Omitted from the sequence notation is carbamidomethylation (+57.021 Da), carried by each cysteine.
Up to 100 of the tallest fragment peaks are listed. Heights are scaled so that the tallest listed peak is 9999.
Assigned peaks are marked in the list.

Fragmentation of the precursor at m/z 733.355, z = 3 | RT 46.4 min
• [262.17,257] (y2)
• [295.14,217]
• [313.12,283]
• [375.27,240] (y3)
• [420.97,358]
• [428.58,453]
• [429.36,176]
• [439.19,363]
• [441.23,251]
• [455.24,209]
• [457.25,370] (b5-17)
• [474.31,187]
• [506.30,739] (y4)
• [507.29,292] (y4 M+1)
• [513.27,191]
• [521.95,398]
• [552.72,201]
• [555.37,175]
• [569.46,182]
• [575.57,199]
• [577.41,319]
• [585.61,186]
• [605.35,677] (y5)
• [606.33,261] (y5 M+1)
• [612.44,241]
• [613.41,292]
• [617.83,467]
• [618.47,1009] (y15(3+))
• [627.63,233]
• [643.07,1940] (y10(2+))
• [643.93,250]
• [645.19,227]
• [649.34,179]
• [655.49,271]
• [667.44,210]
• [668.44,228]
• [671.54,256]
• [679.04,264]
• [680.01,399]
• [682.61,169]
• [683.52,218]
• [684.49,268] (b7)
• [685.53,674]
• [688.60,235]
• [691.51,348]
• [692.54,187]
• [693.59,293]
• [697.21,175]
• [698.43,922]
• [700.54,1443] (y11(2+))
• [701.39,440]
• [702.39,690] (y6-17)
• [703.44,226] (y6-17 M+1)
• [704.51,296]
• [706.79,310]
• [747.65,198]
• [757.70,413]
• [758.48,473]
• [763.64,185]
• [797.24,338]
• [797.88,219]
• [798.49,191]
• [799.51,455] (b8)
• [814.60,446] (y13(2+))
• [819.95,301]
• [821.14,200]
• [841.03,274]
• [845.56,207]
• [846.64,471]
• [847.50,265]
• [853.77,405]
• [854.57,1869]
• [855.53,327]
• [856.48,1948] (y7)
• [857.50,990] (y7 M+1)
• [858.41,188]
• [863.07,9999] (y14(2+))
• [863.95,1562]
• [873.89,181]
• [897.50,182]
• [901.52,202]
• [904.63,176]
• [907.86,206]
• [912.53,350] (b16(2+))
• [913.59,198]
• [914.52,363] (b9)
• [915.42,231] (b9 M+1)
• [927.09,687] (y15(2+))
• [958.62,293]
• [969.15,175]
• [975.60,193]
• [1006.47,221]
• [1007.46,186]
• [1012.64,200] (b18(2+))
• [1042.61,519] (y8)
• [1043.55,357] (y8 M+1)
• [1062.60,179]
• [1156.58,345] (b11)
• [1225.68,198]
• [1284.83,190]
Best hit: GSSNKPLN[Deamidated]DNQWHNVMISR (fair) / GSSNKPLNDN[Deamidated]QWHNVMISR (speculative)

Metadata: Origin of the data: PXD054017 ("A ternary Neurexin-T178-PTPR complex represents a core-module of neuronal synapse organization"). The study's record names Mus musculus and Rattus norvegicus. Sample details: material: brain membrane fraction; treatment: affinity purification with anti-NRX1-3; method: Orbitrap Elite, CID top10. Digested with trypsin. Fragment ions were generated by CID. Low-resolution MS/MS; allow 0.5 m/z on fragment masses.